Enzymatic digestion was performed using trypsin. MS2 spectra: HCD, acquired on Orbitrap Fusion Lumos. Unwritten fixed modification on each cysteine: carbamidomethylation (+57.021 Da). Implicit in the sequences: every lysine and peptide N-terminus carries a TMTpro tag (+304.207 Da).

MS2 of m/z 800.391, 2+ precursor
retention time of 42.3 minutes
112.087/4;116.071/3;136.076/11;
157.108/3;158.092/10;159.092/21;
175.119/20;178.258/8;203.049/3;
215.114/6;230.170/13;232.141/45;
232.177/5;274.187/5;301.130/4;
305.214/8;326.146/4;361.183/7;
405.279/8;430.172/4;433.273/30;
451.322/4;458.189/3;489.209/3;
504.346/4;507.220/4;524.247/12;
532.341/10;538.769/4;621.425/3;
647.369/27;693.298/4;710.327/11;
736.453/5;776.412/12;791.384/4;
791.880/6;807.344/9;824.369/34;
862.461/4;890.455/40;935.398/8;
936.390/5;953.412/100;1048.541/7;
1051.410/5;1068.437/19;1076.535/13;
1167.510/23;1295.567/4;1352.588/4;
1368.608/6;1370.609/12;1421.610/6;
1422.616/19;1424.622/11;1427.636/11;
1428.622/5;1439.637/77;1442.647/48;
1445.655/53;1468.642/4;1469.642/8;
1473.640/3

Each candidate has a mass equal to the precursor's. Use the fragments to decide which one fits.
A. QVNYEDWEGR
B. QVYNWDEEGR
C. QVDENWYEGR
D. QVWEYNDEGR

Answer: C

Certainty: 0.99
Assignments: 175.12 is y1, 232.14 is y2, 361.18 is y3, 524.25 is y4, 710.33 is y5, 824.37 is y6, 953.41 is y7, 1068.44 is y8, 1167.51 is y9, 433.27 is b1, 532.34 is b2, 647.37 is b3, 776.41 is b4, 890.46 is b5, 1076.54 is b6, 157.11 is y1-H2O, 158.09 is y1-NH3, 215.11 is y2-NH3, 507.22 is y4-NH3, 693.30 is y5-NH3, 807.34 is y6-NH3, 935.40 is y7-H2O, 936.39 is y7-NH3, 1051.41 is y8-NH3, 405.28 is a1, 504.35 is a2, 862.46 is a5, 1048.54 is a6, 791.38 is parent-H2O++, 791.88 is parent-NH3++, 301.13 is internal NW, 430.17 is internal ENW, 458.19 is internal VDEN, 112.09 is imm(R-NH3), 136.08 is imm(Y), 159.09 is imm(W), 305.21 is whole tag